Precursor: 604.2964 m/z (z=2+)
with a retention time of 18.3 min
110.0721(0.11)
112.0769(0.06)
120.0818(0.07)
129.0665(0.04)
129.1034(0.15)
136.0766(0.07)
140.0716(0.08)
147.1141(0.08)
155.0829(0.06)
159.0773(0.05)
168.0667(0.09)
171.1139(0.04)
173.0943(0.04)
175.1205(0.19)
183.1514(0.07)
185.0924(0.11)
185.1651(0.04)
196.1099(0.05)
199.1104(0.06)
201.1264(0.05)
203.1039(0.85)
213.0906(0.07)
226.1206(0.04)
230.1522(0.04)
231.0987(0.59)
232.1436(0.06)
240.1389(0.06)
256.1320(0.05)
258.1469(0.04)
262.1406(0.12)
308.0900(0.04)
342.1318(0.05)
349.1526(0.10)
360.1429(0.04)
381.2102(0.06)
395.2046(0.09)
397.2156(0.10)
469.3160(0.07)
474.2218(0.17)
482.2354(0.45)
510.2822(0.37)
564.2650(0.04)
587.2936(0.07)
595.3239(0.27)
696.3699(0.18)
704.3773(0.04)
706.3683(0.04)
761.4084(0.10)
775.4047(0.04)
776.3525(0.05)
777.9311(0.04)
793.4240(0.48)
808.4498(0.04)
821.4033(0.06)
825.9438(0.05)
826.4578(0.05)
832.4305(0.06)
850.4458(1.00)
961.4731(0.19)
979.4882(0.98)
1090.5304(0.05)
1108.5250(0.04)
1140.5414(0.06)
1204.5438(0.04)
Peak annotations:
y(4)	474.22
a(1)	129.10
y(2)	262.14
y(1)	147.11
imm. Y	136.08
y(5)	587.29
b(2)-H2O	240.14
y(7)	821.40
a(2)	230.15
y(3)-NH3	360.14
b(2)	258.15
Assignment: K(+27.99)TEAYLPDDK
Probability correct: 35%
Precursor neutral mass: 1206.578 Da

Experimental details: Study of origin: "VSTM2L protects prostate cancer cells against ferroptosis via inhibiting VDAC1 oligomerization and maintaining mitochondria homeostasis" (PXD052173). Species of origin: Homo sapiens. The sample: strain: LNCaP; material: cells; health: prostate cancer; genotype: overexpression of Flag-VDAC1; treatment: anti-Flag pull-down of VDAC1; extract: anti-Flag immunoprecipitate, gel bands. The proteins were cleaved with trypsin. Instrument = Q Exactive HF; fragmentation = HCD.